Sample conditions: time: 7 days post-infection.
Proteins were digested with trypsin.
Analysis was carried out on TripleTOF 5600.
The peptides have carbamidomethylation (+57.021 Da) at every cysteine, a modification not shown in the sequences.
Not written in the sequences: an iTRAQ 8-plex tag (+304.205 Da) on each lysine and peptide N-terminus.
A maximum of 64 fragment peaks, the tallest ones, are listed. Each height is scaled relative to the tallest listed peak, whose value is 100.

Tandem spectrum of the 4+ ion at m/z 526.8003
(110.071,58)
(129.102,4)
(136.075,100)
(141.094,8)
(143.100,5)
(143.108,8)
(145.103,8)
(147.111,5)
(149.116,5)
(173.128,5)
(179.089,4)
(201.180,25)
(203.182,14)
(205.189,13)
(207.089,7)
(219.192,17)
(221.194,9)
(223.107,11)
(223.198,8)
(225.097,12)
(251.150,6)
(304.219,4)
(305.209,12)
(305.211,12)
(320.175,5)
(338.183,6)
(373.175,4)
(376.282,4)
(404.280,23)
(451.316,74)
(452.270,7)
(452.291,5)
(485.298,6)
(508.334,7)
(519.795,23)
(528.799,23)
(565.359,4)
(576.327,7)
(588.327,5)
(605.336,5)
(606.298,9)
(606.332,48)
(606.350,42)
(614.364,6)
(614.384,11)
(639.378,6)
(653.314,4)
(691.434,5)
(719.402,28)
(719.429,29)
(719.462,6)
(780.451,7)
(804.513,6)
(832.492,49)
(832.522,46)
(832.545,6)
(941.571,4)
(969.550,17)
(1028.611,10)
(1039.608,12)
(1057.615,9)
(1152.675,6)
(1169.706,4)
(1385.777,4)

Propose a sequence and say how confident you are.
VSDILHSIFSSYK
Chance of being right: 0.99
Lower-ranked matches: none

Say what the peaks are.
| m/z | ion |
|---|---|
| 136.075 | Imm-Y |
| 451.316 | y1+ |
| 110.071 | Imm-H |
| 606.332 | b3+ |
| 832.522 | b5+ |
| 719.429 | b4+ |
| 404.280 | b1+ |
| 519.795 | b7-H2O++ |
| 528.799 | b7++ |
| 969.550 | b6+ |
| 225.097 | HS internal |
| 305.211 | cleaved tag |
| 614.384 | y2+ |
| 207.089 | HS-H2O internal |
| 804.513 | a5+ |
| 251.150 | LH internal |
| 338.183 | LHS internal |
| 588.327 | b3-H2O+ |
| 1385.777 | y9+ |
| 941.571 | a6+ |
| 376.282 | a1+ |
| 1169.706 | b8+ |

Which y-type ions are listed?
y1, y2 and y9.

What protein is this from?
Importin N-terminal domain-containing protein (IPO5, A0ABI7YHW3), residues 860 to 872.

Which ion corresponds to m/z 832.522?
m/z 832.522 is labelled b5+, which refers to the first 5 residues (VSDIL), charge 1+.

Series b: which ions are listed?
b1, b3, b4, b5, b6, b7 and b8.